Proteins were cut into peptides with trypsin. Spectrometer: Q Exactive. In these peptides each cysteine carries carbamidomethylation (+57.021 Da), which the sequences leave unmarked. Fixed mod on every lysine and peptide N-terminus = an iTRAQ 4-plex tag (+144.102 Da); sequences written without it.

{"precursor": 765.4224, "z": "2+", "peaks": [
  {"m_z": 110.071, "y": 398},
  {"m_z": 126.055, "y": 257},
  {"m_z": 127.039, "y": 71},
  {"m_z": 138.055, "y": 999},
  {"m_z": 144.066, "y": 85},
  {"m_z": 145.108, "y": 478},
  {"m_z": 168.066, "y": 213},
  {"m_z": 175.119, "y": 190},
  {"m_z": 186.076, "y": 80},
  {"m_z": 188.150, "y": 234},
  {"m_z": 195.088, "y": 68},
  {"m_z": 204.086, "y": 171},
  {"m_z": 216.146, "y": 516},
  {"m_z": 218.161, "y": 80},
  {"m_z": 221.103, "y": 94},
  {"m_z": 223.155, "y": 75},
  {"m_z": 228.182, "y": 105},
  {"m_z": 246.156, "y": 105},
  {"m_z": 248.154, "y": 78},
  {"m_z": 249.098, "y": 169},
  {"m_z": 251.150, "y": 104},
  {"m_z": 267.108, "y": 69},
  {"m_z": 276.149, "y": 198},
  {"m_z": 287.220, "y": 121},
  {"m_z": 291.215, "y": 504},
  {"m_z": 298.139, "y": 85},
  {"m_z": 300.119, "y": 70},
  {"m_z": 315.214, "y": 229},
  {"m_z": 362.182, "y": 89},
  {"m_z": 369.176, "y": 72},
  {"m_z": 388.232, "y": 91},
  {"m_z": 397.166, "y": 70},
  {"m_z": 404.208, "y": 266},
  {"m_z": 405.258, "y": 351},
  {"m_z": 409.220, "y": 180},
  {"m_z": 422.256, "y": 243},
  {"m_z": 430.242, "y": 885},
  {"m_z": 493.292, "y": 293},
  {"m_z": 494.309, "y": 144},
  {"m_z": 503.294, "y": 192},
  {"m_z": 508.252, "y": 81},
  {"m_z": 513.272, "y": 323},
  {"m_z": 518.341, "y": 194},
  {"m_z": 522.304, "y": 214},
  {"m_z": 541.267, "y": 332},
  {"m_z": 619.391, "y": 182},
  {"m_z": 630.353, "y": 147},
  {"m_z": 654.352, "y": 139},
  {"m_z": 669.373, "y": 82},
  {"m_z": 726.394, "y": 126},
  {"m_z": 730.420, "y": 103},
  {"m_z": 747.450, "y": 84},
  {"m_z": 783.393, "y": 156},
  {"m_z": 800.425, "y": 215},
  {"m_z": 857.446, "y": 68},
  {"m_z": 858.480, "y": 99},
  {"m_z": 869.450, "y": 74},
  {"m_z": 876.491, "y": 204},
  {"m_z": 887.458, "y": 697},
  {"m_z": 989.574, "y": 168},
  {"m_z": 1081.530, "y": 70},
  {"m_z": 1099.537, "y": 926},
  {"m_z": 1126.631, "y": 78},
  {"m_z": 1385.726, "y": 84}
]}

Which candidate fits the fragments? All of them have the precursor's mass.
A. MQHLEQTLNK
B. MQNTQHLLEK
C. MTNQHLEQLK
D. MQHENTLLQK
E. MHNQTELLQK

A (MQHLEQTLNK). b and y ions matched in the spectrum: 13 for A, 4 for B, 3 for C, 6 for D and 2 for E.

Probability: 0.99
Identified fragments: [(110.071, "imm H"), (145.108, "intact tag"), (248.154, "a1"), (276.149, "b1"), (291.215, "y1"), (388.232, "y2-NH3"), (404.208, "b2"), (405.258, "y2"), (508.252, "int QHLE"), (513.272, "a3"), (518.341, "y3"), (541.267, "b3"), (619.391, "y4"), (654.352, "b4"), (730.420, "y5-NH3"), (747.450, "y5"), (783.393, "b5"), (858.480, "y6-H2O"), (876.491, "y6"), (989.574, "y7"), (1126.631, "y8")]